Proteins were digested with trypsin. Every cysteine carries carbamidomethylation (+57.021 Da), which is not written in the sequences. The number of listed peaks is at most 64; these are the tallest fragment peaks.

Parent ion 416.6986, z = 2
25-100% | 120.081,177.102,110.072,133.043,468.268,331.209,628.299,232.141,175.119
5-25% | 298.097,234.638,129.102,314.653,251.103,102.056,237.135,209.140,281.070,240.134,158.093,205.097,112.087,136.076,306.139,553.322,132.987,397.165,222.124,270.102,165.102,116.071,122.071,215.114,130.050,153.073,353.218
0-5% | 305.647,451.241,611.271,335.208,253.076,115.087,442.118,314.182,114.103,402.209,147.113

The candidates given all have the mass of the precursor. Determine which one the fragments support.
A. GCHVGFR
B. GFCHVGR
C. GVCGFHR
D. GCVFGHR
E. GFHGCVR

The answer is GFCHVGR, option B. Number of matched b and y ions: 1 for A, 8 for B, 1 for C, 1 for D and 4 for E.

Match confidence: very strong
Identified fragments: imm H at 110.07; imm R-NH3 at 112.09; imm F at 120.08; imm C(cam) at 133.04; y1-NH3 at 158.09; y1 at 175.12; a2 at 177.10; b2 at 205.10; int. HV-CO at 209.14; y2-NH3 at 215.11; y2 at 232.14; y4++ at 234.64; int. HV at 237.14; int. CH-CO at 270.10; int. CH at 298.10; y5-NH3++ at 306.14; y3-NH3 at 314.18; y5++ at 314.65; y3 at 331.21; int. CHV at 397.17; y4-NH3 at 451.24; y4 at 468.27; y5-NH3 at 611.27; y5 at 628.30